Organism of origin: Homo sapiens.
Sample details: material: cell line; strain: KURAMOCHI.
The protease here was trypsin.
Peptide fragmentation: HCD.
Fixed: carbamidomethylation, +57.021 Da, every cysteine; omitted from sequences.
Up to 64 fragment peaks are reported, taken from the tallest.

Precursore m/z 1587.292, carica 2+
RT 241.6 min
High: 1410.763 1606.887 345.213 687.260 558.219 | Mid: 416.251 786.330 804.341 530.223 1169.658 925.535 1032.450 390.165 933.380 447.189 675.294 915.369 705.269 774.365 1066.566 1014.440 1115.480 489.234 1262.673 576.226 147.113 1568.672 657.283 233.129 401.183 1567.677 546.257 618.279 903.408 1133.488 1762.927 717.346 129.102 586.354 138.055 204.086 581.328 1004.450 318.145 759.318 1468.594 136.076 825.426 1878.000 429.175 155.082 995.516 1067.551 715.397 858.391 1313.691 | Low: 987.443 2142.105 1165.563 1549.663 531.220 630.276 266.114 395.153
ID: EEGPYEVEVTYDGVPVPGSPFPLEAVAPTK (prob. 99%)
Elemental formula: C146H217N31O48
Calculated monoisotopic mass: 3172.5492 Da
From protein: Filamin-A (FLNA, P21333)
Location: 1037-1066
Observed mass: 3172.569 Da
Stretches of unproven order: E1-Y5, D12-G13, P15-V16, G18-S19, P20-F21, P22-L23, A25-V26, P28-T29
Fragment matches:
129.102: y(1)-H2O+
136.076: Y immonium
147.113: y(1)+
155.082: int GP
318.145: int GPY
345.213: y(3)+
390.165: int PYE
395.153: b(4)-H2O+
416.251: y(4)+
447.189: int EGPY
489.234: int PYEV
558.219: b(5)-H2O+
576.226: b(5)+
581.328: int PLEAVA
586.354: y(6)+
618.279: int PYEVE
687.260: b(6)-H2O+
705.269: b(6)+
715.397: y(7)+
717.346: int PYEVEV
786.330: b(7)-H2O+
804.341: b(7)+
915.369: b(8)-H2O+
925.535: y(9)+
933.380: b(8)+
1004.450: a(9)+
1014.440: b(9)-H2O+
1032.450: b(9)+
1115.480: b(10)-H2O+
1133.488: b(10)+
1169.658: y(11)+
1313.691: y(13)+
1410.763: y(14)+
1468.594: b(13)+
1549.663: b(14)-H2O+
1567.677: b(14)+
1568.672: b(14)+ iso1
1606.887: y(16)+
1878.000: y(19)+
2142.105: y(21)+